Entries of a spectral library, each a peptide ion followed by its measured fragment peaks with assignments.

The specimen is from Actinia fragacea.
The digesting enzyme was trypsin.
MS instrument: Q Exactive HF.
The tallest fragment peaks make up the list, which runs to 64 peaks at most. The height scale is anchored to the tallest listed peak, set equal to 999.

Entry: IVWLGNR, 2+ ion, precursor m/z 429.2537
101.071|45 / 104.053|22 / 110.071|27 / 114.055|47 /
120.081|114 / 123.116|26 / 127.086|20 / 129.102|72 /
130.065|22 / 130.086|36 / 132.080|36 / 136.075|89 /
140.143|17 / 147.112|88 / 158.092|22 y1-NH3 / 159.091|266 Imm-W /
167.055|96 / 170.060|80 / 173.128|29 / 175.118|99 y1 /
185.164|535 a2 / 187.086|20 / 197.128|19 / 201.123|20 /
213.159|115 b2 / 215.138|27 / 216.122|153 / 225.042|17 /
225.123|17 / 242.113|19 / 243.133|18 / 255.148|23 /
258.144|35 / 260.057|37 / 272.135|25 y2-NH3 / 272.175|69 int(WL-CO) /
276.155|30 / 286.154|27 int(VW) / 289.161|30 y2 / 300.170|25 int(WL) /
311.171|18 / 312.129|22 / 314.663|116 y5-NH3(2+) / 329.156|41 y3-NH3 /
341.018|20 / 346.182|232 y3 / 359.027|433 / 363.710|24 /
389.238|39 / 399.238|29 b3 / 442.240|23 y4-NH3 / 452.222|44 /
459.266|299 y4 / 502.321|19 / 516.293|21 / 517.333|18 /
610.306|19 / 611.293|24 / 615.287|31 / 616.365|50 /
628.318|49 y5-NH3 / 645.344|999 y5 / 727.395|32 / 744.413|167 y6
ID confidence: high, 99%

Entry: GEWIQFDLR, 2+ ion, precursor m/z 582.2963
102.055|101 Imm-E / 107.143|66 / 107.308|66 / 110.071|118 /
112.086|68 Imm-R-NH3 / 120.081|309 Imm-F / 129.102|167 / 129.685|71 /
130.065|77 / 132.081|91 / 133.744|64 / 136.076|326 /
144.718|69 / 147.112|136 / 158.092|89 y1-NH3 / 159.076|168 a2 /
159.091|999 Imm-W / 175.119|341 y1 / 183.112|95 / 187.071|121 b2 /
187.086|100 / 201.122|118 / 212.103|74 / 242.150|103 int(IQ) /
244.092|154 / 246.126|68 / 246.155|159 / 255.146|113 /
256.145|81 / 272.174|239 / 288.202|441 y2 / 301.204|69 /
331.720|61 / 406.416|93 / 408.227|80 / 532.290|73 y4-H2O /
550.292|100 y4 / 634.362|118 / 657.099|85 / 661.331|114 y5-NH3 /
678.356|484 y5 / 694.350|141 / 761.932|78 / 791.436|345 y6 /
820.441|89 / 977.514|126 y7
ID confidence: high, 99%